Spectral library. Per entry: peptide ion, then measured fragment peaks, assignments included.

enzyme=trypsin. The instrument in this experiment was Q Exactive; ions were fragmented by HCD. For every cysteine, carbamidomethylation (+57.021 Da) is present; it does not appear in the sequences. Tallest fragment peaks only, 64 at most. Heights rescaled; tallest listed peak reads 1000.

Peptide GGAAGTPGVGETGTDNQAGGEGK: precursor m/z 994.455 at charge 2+
141.064   59 internal GT-H2O
155.082   133 internal PG
159.076   55 internal GT
186.088   214 b3
204.135   203 y2
212.103   81
226.156   51
229.130   81 a4
242.114   123
243.109   52 internal NQ
254.150   103 internal PGV
256.130   47 internal GTP
257.125   124 b4
269.125   82
281.125   51
286.151   63 a5
295.140   56
299.136   59
311.171   54 internal PGVG
313.151   95 internal GTPG
314.146   94 b5
326.146   120
340.162   53
344.157   71
352.161   83
353.158   132
369.189   130
370.171   112
379.173   105
387.199   145 a6
390.199   88 y4
394.210   50
397.184   711 b6-H2O
415.194   173 b6
440.215   121 internal PGVGE
447.220   286 y5
518.258   225 y6
541.262   48 internal PGVGET
551.257   60 b8-H2O
646.316   53 y7
650.327   164 b9-H2O
668.333   70 b9
760.358   236 y8
778.353   145 y17-H2O++
787.360   965 y17++
814.360   96
837.882   68 y18++
857.384   61 y9-H2O
875.386   97 y9
976.440   80 y10
985.445   75 precursor-H2O++
1033.456   205 y11
1056.464   52
1134.504   292 y12
1263.547   84 y13
1302.556   54 y14-H2O
1303.549   72 y14-NH3
1320.569   601 y14
1370.585   59
1419.641   91 y15
1476.661   174 y16
1555.699   117 y17-H2O
1556.693   134 y17-NH3
1573.713   1000 y17
Assignment confidence: 0.99

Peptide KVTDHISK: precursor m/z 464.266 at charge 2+
66.557   30
66.561   64
68.804   21
69.071   34
70.066   73
72.082   67 V immonium
84.082   1000 K-NH3 immonium
86.097   243 L/I immonium
101.108   100 a1
110.072   99 H immonium
111.117   38
124.014   21
129.103   756 y1-H2O
130.087   64 y1-NH3
147.113   125 y1
163.029   33
170.326   21
175.120   27
183.149   140
211.144   34 b2-NH3
216.135   73 y2-H2O
223.155   24
228.171   40 b2
234.145   198 y2
251.151   60
277.158   21
290.153   51
299.161   56
343.014   27
345.672   27
347.231   34 y3
354.142   112 internal TDH
359.030   35
359.203   69
361.026   184
366.176   29 internal DHI
398.189   50
407.197   65
431.087   58
439.231   34
453.210   67 internal VTDH
455.260   28 precursor-H2O++
455.753   90 precursor-NH3++
460.252   52
460.699   23
467.225   100 internal TDHI
484.287   85 y4
507.039   23
538.296   35
554.257   33
564.277   53 b5-NH3
566.292   48
581.302   92 b5
597.310   28
599.312   32 y5
646.230   22
666.402   24
682.352   40 y6-H2O
694.388   52 b6
700.362   211 y6
781.416   33 b7
799.436   152 y7
813.384   25
904.435   22
Assignment confidence: 0.99